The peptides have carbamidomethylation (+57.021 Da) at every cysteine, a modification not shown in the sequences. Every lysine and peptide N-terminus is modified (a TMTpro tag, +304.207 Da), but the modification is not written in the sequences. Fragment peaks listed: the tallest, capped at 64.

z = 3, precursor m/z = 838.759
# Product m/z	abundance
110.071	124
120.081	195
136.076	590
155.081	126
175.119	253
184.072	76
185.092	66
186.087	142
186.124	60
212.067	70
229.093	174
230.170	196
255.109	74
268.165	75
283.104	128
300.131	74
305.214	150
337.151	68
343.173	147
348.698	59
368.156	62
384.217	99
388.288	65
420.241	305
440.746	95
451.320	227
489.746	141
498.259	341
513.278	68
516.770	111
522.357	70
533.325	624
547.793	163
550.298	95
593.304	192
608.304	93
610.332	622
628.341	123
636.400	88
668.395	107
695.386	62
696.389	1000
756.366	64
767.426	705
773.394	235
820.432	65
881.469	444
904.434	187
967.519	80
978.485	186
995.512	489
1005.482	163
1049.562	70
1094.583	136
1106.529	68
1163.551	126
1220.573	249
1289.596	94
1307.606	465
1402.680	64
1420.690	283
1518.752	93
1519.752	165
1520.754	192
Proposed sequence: DLYANNVLSGGTTMYPGIAD[Dehydrated]R
Reliability: fairly confident
Competing matches: -
Modified residues: dehydration on D20
Molecular formula: C104[13C]7H173N27[15N]2O35S
Calculated mass: 2513.2545 Da
Cleavages seen: 18 of 20
Annotation:
- b3, 696.39
- b4, 767.43
- b2, 533.33
- y6, 610.33
- imm. Y, 136.08
- b6, 995.51
- y13, 1307.61
- b5, 881.47
- b1, 420.24
- y14, 1420.69
- y1, 175.12
- y12, 1220.57
- y7, 773.39
- y6-17, 593.30
- y15 13C, 1520.75
- y8, 904.43
- b6-17, 978.49
- internal NN, 229.09
- y15, 1519.75
- y9, 1005.48
- whole tag, 305.21
- y3, 343.17
- internal AN, 186.09
- b7, 1094.58
- internal PG, 155.08
- y11, 1163.55
- a3, 668.40
- y13-18, 1289.60
- a6, 967.52
- internal PGI, 268.17
- y2-17, 255.11
- internal ANN, 300.13
- y10, 1106.53
- y5, 513.28
- y14-18, 1402.68
- y7-17, 756.37

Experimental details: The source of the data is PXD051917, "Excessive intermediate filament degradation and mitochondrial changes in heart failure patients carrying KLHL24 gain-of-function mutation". Species: Homo sapiens. The protein sample was treated with trypsin for digestion. Tandem mass spectra were obtained on Orbitrap Exploris 480 by means of HCD fragmentation.